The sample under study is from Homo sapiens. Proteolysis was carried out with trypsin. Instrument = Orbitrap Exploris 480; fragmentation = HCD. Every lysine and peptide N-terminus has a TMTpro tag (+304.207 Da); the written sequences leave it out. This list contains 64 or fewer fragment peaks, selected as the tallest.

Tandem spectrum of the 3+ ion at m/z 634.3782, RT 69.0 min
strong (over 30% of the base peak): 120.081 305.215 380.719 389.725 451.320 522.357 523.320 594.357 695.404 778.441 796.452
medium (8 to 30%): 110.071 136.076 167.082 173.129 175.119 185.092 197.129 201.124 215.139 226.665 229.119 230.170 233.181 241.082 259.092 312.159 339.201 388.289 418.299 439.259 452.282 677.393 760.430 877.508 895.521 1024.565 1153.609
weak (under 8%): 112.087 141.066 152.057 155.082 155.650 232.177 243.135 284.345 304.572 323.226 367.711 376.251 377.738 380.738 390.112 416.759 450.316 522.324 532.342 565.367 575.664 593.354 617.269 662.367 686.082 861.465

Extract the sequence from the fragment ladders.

The precursor is at m/z 634.3782, its charge is 3+, and its neutral mass is 1900.113 Da.

Start at 1.007 (a proton) and follow the b series from the N-terminus:
b1 452.282: +451.275 = F with the terminal +304.21
b2 523.320: +71.038 = A
b3 594.357: +71.037 = A
b4 695.404: +101.047 = T
b5 796.452: +101.048 = T
b6 895.521: +99.069 = V
b7 1024.565: +129.044 = E
b8 1153.609: +129.044 = E
MH+ less water exceeds the last b ion by 729.50, corresponding to an unresolved gap

Reading, N- to C-terminus: FAATTVEE[gap 729.50] (unresolved stretches are given as masses).

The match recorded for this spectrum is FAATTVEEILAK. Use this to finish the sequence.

Gap 729.50 -> ILAK[TMTpro] (729.507)
Calculated mass 1900.117 Da; observed 1900.113 Da.

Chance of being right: 0.99
Peaks accounted for: [(120.081, "Imm-F"), (173.129, "internal-TV-CO"), (201.124, "internal-TV"), (215.139, "internal-EI-CO"), (229.119, "internal-VE"), (241.082, "internal-EE-H2O"), (243.135, "internal-EI"), (259.092, "internal-EE"), (305.215, "cleaved tag"), (451.320, "y1"), (452.282, "b1"), (522.357, "y2"), (523.320, "b2"), (594.357, "b3"), (677.393, "b4-H2O"), (695.404, "b4"), (778.441, "b5-H2O"), (796.452, "b5"), (877.508, "b6-H2O"), (895.521, "b6"), (1024.565, "b7"), (1153.609, "b8")]